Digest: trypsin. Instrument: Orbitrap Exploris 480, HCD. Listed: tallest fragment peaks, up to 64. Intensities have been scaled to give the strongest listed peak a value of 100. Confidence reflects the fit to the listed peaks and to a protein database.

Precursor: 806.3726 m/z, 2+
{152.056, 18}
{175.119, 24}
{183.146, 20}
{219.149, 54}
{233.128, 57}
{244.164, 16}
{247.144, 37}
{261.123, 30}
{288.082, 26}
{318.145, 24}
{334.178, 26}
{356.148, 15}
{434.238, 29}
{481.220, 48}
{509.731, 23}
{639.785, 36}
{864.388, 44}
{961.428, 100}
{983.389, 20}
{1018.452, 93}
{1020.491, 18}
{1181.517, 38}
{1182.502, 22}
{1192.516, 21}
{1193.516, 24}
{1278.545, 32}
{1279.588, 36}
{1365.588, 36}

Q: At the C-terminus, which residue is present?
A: Arginine, written R.

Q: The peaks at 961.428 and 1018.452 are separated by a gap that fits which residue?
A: With a residue mass of 57.021, glycine (G) matches the gap of 57.024.

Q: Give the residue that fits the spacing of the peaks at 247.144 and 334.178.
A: The peaks are 87.034 apart, matching serine (S) with residue mass 87.032.

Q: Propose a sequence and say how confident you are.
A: FVSPYGPGGSNDTSAR
Certainty: 99%
Other possibilities: -

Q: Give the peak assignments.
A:
mz,ion
961.428,y10
1018.452,y11
233.128,int(PY-CO)
219.149,a2
481.220,y10++
864.388,y9
1181.517,y12
247.144,b2
639.785,y13++
1365.588,y14
261.123,int(PY)
434.238,y4
334.178,b3
318.145,int(PYG)
175.119,y1
509.731,y11++